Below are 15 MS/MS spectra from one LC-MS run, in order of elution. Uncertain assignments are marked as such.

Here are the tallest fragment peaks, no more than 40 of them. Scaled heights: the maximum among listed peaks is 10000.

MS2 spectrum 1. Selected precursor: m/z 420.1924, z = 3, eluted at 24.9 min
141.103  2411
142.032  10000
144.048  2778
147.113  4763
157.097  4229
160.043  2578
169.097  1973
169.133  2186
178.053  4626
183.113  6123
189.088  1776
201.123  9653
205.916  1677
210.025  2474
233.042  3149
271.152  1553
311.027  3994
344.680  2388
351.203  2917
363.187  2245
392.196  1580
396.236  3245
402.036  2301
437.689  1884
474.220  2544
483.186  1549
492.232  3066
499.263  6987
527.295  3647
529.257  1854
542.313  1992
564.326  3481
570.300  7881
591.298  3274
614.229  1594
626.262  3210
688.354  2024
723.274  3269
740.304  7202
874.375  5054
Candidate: GVEVSEEHMNK (60%)
Peaks accounted for: 147.113: y1 | 157.097: b2 | 392.196: y3 | 437.689: y7 2+ | 529.257: y4 | 874.375: y7

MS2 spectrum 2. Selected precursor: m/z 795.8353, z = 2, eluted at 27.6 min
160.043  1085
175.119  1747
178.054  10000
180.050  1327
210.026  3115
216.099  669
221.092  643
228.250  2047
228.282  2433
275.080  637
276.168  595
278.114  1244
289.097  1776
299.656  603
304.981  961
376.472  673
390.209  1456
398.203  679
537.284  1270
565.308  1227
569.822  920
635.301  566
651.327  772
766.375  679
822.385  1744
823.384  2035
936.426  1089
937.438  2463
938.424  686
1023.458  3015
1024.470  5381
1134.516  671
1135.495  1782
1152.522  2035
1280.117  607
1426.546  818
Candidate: YGGC[Carbamidomethyl]QSNGNNFNTR isolated at M+2 (98%)
Share of listed intensity explained: 41% | Residues whose order the peaks leave open: Y1-G2, C4-Q5, G8-N9
Peaks accounted for: 175.119: y1 | 221.092: b2 | 275.080: internal-GGC[Carbamidomethyl] | 276.168: y2 | 278.114: b3 | 390.209: y3 | 537.284: y4 | 651.327: y5 | 822.385: y7 | 823.384: y7 M+1 | 936.426: y8 | 937.438: y8 M+1 | 1023.458: y9 | 1024.470: y9 M+1

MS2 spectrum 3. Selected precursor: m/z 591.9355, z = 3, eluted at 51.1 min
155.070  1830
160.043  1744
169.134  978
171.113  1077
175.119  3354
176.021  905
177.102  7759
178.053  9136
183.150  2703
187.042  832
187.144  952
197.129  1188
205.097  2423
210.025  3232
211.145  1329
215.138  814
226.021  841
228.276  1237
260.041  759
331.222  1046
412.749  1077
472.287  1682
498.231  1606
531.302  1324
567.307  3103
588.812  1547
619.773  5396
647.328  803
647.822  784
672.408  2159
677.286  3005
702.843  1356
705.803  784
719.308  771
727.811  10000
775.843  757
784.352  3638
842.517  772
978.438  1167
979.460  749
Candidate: GFITDNEGYEDAERR isolated at M+2 (99%)
Share of listed intensity explained: 50% | Residues whose order the peaks leave open: G1-F2, N6-E7, G8-D11, A12-E13
Peaks accounted for: 175.119: y1 | 177.102: a2 | 187.144: internal-IT-CO | 197.129: internal-IT-H2O | 205.097: b2 | 215.138: internal-IT | 331.222: y2 | 498.231: y8 2+ | 531.302: y4 | 619.773: y10 2+ | 677.286: y11 2+ | 727.811: y12 2+ | 775.843: y13-NH3 2+ | 784.352: y13 2+

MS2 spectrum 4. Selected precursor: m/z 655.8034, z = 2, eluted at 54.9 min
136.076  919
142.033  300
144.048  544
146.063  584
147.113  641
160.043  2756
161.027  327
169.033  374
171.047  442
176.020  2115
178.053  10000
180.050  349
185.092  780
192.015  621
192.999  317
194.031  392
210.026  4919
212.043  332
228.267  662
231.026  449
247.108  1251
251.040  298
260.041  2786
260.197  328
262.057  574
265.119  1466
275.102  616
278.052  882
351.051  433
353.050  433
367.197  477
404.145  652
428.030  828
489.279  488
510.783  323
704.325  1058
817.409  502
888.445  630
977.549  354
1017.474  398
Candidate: EYEAISSYGYK isolated at M+1 (95%)
Share of listed intensity explained: 16% | Residues whose order the peaks leave open: E1-E3, S6-Y8, G9-Y10
Peaks accounted for: 136.076: Y immonium | 147.113: y1 | 265.119: a2 | 275.102: b2-H2O | 367.197: y3 | 404.145: b3-H2O | 704.325: y6 | 817.409: y7 | 888.445: y8

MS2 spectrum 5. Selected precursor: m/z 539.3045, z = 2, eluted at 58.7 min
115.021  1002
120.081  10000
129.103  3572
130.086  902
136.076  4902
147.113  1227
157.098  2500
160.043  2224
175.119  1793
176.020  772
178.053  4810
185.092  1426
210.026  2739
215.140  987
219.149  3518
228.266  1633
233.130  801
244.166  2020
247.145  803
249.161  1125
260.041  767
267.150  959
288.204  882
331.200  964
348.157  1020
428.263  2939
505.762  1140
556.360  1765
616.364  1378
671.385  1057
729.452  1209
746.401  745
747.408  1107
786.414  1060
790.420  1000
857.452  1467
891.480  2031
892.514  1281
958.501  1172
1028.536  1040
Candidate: SPYIATISPK isolated at M+1 (99%)
Share of listed intensity explained: 30% | Residues whose order the peaks leave open: S1-P2, A5-I7
Peaks accounted for: 129.103: y1-H2O | 130.086: y1-NH3 | 136.076: Y immonium | 147.113: y1 | 157.098: a2 | 185.092: b2 | 244.166: y2 | 331.200: y3 | 348.157: b3 | 616.364: y6 | 729.452: y7 | 892.514: y8

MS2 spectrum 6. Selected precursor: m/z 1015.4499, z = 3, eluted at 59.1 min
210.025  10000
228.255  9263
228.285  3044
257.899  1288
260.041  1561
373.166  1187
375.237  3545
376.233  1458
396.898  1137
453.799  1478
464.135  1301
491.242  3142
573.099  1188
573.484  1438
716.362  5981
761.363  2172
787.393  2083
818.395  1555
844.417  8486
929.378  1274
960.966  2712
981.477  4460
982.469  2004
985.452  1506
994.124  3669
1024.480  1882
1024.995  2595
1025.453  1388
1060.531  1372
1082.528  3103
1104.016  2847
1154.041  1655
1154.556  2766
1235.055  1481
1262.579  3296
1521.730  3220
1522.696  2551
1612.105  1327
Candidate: GDLSM[Oxidation]GC[Carbamidomethyl]TSAGAHFNPENVTHGAPEDTVR isolated at M+1 (90%)
Share of listed intensity explained: 43% | Residues whose order the peaks leave open: G1-S4, G6-C7, T8-A10, G11-F14, P16-V19, P24-D26, T27-R29
Peaks accounted for: 373.166: b4 | 375.237: y3 | 491.242: y9 2+ | 716.362: y6 | 761.363: y14 2+ | 787.393: y7 | 818.395: y15 2+ | 844.417: y8 | 981.477: y9 | 1024.480: y19 2+ | 1082.528: y10 | 1154.041: y22 2+ | 1262.579: y24 2+ | 1521.730: y14

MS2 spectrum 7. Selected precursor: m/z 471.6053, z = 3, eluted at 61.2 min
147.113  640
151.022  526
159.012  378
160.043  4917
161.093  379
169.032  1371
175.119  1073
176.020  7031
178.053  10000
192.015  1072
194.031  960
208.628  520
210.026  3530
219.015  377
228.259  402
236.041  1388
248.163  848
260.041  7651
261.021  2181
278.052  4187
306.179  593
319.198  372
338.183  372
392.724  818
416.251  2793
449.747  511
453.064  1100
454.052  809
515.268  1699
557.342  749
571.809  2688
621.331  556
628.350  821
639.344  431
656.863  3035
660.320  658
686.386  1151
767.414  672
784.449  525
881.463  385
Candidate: no peptide assigned

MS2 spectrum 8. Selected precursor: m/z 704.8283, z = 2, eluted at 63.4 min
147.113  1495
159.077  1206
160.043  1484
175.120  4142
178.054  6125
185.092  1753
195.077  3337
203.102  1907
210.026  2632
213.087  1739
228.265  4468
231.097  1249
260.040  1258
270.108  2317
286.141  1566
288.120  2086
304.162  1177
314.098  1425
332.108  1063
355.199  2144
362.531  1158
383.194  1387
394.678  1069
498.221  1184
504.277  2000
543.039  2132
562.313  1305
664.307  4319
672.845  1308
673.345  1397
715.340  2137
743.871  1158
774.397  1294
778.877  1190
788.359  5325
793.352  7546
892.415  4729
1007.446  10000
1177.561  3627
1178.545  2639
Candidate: ETGLDVEC[Carbamidomethyl]SLER isolated at M+1 (99%)
Share of listed intensity explained: 51% | Residues whose order the peaks leave open: E1-T2, S9-L10
Peaks accounted for: 159.077: internal-TG | 175.120: y1 | 203.102: a2 | 213.087: b2-H2O | 231.097: b2 | 270.108: b3-H2O | 286.141: internal-GLD | 288.120: b3 | 304.162: y2 | 383.194: b4-H2O | 498.221: b5-H2O | 504.277: y4 | 664.307: y5 | 793.352: y6 | 892.415: y7 | 1007.446: y8 | 1177.561: y10

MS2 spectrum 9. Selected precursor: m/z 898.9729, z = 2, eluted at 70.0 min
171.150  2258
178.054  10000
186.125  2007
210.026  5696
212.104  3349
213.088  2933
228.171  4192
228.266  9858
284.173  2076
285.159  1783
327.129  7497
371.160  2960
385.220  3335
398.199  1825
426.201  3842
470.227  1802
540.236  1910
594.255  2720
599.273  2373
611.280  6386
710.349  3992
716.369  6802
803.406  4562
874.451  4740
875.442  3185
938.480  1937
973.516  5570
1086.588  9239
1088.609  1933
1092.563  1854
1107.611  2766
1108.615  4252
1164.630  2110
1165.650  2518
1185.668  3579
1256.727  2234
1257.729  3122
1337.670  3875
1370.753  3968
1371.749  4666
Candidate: DPNVNAVIVASPAYTHK isolated at M+1 (99%)
Share of listed intensity explained: 53% | Protein: Uncharacterized protein LOC112458537 (LOC112459221, A0A6J1QBD7) | Residues whose order the peaks leave open: D1-P2, P12-Y14, H16-K17
Peaks accounted for: 212.104: internal-PN | 213.088: b2 | 284.173: y2 | 285.159: internal-VNA | 327.129: b3 | 385.220: y3 | 426.201: b4 | 540.236: b5 | 594.255: b6-NH3 | 611.280: b6 | 710.349: b7 | 716.369: y6 | 803.406: y7 | 874.451: y8 | 973.516: y9 | 1086.588: y10 | 1185.668: y11 | 1370.753: y13 | 1371.749: y13 M+1

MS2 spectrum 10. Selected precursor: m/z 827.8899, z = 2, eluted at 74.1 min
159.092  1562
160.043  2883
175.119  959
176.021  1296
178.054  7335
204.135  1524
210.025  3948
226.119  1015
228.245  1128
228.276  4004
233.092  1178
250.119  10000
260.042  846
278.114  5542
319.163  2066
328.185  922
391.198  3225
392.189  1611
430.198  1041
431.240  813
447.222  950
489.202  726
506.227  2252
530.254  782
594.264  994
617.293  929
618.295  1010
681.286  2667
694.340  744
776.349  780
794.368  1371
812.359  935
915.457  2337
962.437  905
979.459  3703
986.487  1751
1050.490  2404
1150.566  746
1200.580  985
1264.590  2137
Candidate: NYLDVAGQLSM[Oxidation]QN[Deamidated]GK (99%)
Share of listed intensity explained: 56% | Residues whose order the peaks leave open: N1-Y2, G7-Q8, G14-K15
Peaks accounted for: 204.135: y2 | 250.119: a2 | 278.114: b2 | 319.163: y3 | 391.198: b3 | 430.198: y4-NH3 | 447.222: y4 | 489.202: b4-NH3 | 506.227: b4 | 594.264: y5 | 617.293: y6-CH4SO | 681.286: y6 | 776.349: y7-H2O | 794.368: y7 | 915.457: y9-CH4SO | 962.437: y9-NH3 | 979.459: y9 | 1050.490: y10 | 1264.590: y12

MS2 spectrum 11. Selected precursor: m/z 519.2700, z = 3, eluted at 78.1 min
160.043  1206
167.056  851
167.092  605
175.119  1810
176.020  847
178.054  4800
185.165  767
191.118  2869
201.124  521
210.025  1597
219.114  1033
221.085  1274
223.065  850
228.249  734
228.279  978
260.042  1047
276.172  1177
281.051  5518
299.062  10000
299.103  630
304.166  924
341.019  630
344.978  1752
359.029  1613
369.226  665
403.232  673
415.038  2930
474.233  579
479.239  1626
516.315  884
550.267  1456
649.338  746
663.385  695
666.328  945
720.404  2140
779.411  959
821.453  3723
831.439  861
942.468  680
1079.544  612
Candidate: [Carbamidomethyl]-HGNIAVQLNEFTR (30%); else H[Carbamidomethyl]GNIAVQLNEFTR (5%)
Too few site-determining ions to place the modification firmly.
Peaks accounted for (best match): 167.092: a1 | 175.119: y1 | 276.172: y2 | 479.239: b4 | 550.267: b5 | 649.338: b6 | 666.328: y5 | 779.411: y6

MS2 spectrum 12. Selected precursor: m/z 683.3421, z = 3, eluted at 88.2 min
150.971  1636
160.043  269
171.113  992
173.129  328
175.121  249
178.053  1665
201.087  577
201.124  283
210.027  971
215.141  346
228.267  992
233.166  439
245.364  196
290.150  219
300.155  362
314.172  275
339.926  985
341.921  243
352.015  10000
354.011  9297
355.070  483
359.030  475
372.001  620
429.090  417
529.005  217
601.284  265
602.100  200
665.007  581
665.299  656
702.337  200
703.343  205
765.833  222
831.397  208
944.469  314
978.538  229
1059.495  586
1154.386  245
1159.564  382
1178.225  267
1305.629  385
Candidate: VAELAEQFVDLETTTHDK isolated at M+2 (90%)
Share of listed intensity explained: 8% | Residues whose order the peaks leave open: V1-A2, L4-Q7, F8-V9, L11-E12, T13-K18
Peaks accounted for: 171.113: b2 | 300.155: b3 | 702.337: y6 | 703.343: y6 M+1 | 944.469: y8 | 1059.495: y9 | 1305.629: y11

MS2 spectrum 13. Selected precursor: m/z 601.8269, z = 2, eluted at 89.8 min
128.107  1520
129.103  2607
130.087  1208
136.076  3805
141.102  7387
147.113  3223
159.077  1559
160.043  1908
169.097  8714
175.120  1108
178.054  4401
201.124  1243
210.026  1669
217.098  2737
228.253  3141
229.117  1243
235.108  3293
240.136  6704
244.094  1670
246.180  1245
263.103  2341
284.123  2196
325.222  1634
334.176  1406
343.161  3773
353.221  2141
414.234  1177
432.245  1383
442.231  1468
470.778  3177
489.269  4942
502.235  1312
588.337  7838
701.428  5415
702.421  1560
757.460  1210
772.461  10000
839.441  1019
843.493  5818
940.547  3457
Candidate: FDPAAIVGE[Carbamidomethyl]VK (90%)
Share of listed intensity explained: 75% | Residues whose order the peaks leave open: F1-D2
Peaks accounted for: 129.103: y1-H2O | 130.087: y1-NH3 | 141.102: internal-PA-CO | 147.113: y1 | 169.097: internal-PA | 235.108: a2 | 240.136: internal-PAA | 244.094: internal-GE[Carbamidomethyl] | 246.180: y2 | 263.103: b2 | 284.123: internal-DPA | 343.161: internal-VGE[Carbamidomethyl] | 353.221: internal-PAAI | 414.234: y3-H2O | 432.245: y3 | 442.231: internal-VGE[Carbamidomethyl]V | 470.778: y9 2+ | 489.269: y4 | 502.235: b5 | 588.337: y5 | 701.428: y6 | 772.461: y7 | 843.493: y8 | 940.547: y9

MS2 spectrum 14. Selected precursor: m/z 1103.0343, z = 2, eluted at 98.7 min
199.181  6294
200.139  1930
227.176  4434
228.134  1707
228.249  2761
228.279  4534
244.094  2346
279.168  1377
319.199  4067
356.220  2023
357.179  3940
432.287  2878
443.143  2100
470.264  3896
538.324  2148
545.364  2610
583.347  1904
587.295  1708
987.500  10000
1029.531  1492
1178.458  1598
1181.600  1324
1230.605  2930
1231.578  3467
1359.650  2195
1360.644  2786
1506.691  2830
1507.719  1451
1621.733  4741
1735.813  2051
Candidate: LLENIDFEENPDDDLLTAK isolated at M+1 (99%)
Share of listed intensity explained: 73% | Residues whose order the peaks leave open: E9-N10, P11-D14, T17-K19
Peaks accounted for: 199.181: a2 | 200.139: y2-H2O | 227.176: b2 | 228.134: internal-NI | 244.094: internal-EN | 319.199: y3 | 356.220: b3 | 357.179: internal-LEN | 432.287: y4 | 443.143: internal-PDDD | 470.264: b4 | 545.364: y5 | 583.347: b5 | 987.500: y9 | 1230.605: y11 | 1359.650: y12 | 1360.644: y12 M+1 | 1506.691: y13 | 1621.733: y14

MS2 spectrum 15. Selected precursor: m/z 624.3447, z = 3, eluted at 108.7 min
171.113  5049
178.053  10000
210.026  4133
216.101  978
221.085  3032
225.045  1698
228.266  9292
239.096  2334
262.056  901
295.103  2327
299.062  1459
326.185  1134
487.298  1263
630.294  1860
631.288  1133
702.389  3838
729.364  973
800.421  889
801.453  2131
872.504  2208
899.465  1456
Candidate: AVVPGAGAFEVAVSQALQR isolated at M+1 (90%)
Share of listed intensity explained: 27% | Residues whose order the peaks leave open: A1-V2, V3-E10, S14-Q15, A16-R19
Peaks accounted for: 171.113: b2 | 487.298: y4 | 702.389: y6 | 801.453: y7 | 872.504: y8 | 899.465: b10

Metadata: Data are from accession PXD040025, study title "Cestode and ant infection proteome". Material from Temnothorax nylanderi was analysed. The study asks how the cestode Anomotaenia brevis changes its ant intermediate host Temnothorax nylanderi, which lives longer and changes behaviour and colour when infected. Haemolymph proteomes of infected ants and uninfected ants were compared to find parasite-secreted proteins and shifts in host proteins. Proteins were cut into peptides with trypsin. Peptides were fragmented with HCD and the spectra were recorded on Q Exactive HF.